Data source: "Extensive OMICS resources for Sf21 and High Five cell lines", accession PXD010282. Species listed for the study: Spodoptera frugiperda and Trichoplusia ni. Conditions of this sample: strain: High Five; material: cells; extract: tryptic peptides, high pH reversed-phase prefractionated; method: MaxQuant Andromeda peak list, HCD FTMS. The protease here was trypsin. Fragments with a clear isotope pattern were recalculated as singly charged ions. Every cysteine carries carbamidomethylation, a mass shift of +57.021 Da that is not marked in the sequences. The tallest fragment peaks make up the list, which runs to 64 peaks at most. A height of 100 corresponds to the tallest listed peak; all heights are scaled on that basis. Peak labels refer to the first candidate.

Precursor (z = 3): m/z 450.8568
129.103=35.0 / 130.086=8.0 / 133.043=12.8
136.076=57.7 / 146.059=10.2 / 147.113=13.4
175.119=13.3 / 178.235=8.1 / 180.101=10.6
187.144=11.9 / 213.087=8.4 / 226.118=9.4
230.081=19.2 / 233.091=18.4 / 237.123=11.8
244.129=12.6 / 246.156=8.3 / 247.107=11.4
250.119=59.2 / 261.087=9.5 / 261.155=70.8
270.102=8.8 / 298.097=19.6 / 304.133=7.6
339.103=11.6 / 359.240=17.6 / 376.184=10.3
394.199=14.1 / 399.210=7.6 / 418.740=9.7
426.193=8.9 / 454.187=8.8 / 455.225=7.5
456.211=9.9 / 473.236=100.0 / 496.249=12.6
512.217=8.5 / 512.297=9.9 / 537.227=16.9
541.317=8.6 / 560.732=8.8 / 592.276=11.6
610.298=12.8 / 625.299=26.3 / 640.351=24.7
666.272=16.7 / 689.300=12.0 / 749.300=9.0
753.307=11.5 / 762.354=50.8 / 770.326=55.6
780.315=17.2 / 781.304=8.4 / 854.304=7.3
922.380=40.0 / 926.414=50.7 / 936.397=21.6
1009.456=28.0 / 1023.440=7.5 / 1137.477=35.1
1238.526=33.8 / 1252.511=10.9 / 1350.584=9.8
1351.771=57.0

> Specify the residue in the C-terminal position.
It is lysine (K).

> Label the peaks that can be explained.
y1-H2O+: 129.10
y1-NH3+: 130.09
Imm-C(cam): 133.04
Imm-Y: 136.08
y1+: 147.11
PD internal: 213.09
y4++: 237.12
y2-NH3+: 244.13
a2+: 250.12
b2-NH3+: 261.09
y2+: 261.16
CH-CO internal: 270.10
CH internal: 298.10
M(ox)GV internal: 304.13
y3+: 376.18
y7-H2O++: 426.19
GVCH internal: 454.19
y4-H2O+: 455.23
y4-NH3+: 456.21
y4+: 473.24
y9++: 537.23
y5-H2O+: 592.28
y5+: 610.30
y6-NH3+: 753.31
y6+: 770.33
y8+: 926.41
y9-CH4SO+: 1009.46

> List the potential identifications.
- NYM(ox)GVCHPDNK (confidence 0.99)

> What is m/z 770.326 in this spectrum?
Assignment for m/z 770.326: y6+, i.e. the last 6 residues (CHPDNK), charge 1+.

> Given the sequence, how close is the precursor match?
m/z (calc) = 450.8570; error = -0.5 ppm.

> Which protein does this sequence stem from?
Lon protease homolog, mitochondrial (LOC113493795, A0A7E5VH18, Trichoplusia ni), residues 825 to 835.

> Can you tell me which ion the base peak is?
m/z 473.236 represents y4+, namely the last 4 residues (PDNK), charge 1+.